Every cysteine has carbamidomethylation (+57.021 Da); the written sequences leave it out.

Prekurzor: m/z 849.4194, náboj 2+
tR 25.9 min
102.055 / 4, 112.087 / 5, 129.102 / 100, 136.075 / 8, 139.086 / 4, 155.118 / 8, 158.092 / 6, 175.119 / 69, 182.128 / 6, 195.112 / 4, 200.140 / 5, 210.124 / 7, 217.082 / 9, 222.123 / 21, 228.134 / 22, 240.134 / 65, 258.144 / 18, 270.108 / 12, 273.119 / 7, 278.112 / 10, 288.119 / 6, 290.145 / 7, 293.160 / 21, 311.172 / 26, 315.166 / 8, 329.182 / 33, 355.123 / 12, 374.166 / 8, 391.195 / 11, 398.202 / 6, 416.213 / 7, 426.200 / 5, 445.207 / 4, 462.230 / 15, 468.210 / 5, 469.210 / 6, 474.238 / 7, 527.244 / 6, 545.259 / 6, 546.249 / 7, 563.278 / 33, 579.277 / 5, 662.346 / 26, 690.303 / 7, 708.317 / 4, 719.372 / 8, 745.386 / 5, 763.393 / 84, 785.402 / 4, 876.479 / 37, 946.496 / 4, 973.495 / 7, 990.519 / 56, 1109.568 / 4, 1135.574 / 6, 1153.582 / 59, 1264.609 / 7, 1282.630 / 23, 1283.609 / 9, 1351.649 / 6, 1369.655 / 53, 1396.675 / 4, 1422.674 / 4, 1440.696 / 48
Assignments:
175.119  y1
290.145  y2
391.195  y3
462.230  y4
563.278  y5
662.346  y6
763.393  y7
876.479  y8
990.519  y9
1153.582  y10
1282.630  y11
1369.655  y12
1440.696  y13
258.144  b2
329.182  b3
416.213  b4
545.259  b5
708.317  b6
158.092  y1-NH3
273.119  y2-NH3
374.166  y3-NH3
445.207  y4-NH3
546.249  y5-NH3
745.386  y7-H2O
973.495  y9-NH3
1264.609  y11-H2O
1351.649  y12-H2O
1422.674  y13-H2O
240.134  b2-H2O
311.172  b3-H2O
398.202  b4-H2O
527.244  b5-H2O
690.303  b6-H2O
102.055  a1
200.140  internal-KA
217.082  internal-SE
228.134  internal-NI
270.108  internal-ASE-H2O
278.112  internal-YN
288.119  internal-ASE
112.087  Imm-R-NH3
136.075  Imm-Y
Top hit: EKASEYNITVTATDR 99%
Theoretical neutral mass: 1696.8268 Da
Precursor mass error: -1.5 ppm
Matched intensity: 76%
Order not fixed by the main ion series: E1-K2

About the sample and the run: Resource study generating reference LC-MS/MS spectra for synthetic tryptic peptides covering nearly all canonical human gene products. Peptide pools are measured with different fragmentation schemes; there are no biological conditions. Sample details: run type: standard. The technique used to fragment the peptides was HCD. Source: synthetic peptides.